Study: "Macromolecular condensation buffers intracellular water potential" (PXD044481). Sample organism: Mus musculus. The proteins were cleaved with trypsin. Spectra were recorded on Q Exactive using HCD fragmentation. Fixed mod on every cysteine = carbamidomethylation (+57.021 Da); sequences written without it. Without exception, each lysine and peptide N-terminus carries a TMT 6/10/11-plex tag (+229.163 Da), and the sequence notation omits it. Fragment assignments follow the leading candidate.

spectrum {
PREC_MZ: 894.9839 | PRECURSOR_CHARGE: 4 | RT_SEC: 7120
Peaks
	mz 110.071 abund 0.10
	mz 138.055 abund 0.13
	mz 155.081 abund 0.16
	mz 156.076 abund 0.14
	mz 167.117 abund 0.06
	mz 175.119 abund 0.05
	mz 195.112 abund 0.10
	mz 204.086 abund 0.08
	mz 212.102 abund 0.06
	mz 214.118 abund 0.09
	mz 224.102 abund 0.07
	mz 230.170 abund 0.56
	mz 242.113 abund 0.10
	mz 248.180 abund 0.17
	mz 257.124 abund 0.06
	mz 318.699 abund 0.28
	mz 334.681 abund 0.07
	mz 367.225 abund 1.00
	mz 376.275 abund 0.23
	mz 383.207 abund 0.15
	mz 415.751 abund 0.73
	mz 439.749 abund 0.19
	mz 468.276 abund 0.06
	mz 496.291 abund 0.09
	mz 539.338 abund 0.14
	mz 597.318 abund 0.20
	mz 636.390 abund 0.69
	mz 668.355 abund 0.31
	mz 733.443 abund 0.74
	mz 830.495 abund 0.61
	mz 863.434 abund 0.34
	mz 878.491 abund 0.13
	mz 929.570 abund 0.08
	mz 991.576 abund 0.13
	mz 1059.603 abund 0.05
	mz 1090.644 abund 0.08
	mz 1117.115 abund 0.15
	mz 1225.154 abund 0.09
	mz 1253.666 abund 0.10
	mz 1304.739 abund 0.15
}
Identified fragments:
376.275,y1 +K
539.338,y2 +Y
636.390,y3 +P
318.699,y3++
733.443,y4 +P
830.495,y5 +P
415.751,y5++
367.225,b1 +H
468.276,b2 +T
597.318,b3 +E
668.355,b4 +A
334.681,b4++
383.207,b5++ +P
878.491,b6 +L
439.749,b6++
991.576,b7 +L
496.291,b7++
1090.644,b8 +V
1304.739,b10 +VD
929.570,b13++ +KPV
1059.603,b15++ +ME
1117.115,b16++ +D
1225.154,b18++ +SE
1253.666,b19++ +G
155.081,internal GP
167.117,internal PP-CO
195.112,internal PP
212.102,internal GPG
224.102,internal PGS-H2O
242.113,internal PGS
110.071,imm. H
230.170,whole tag
Candidate peptides:
1) HTEAPLLVVDKPVMEDSEGPGSPPPYK (very strong)
Calculated mass: 3575.9154 Da | Matched intensity: 88% | Protein's organism: Mus musculus | Observed mass: 3575.906 Da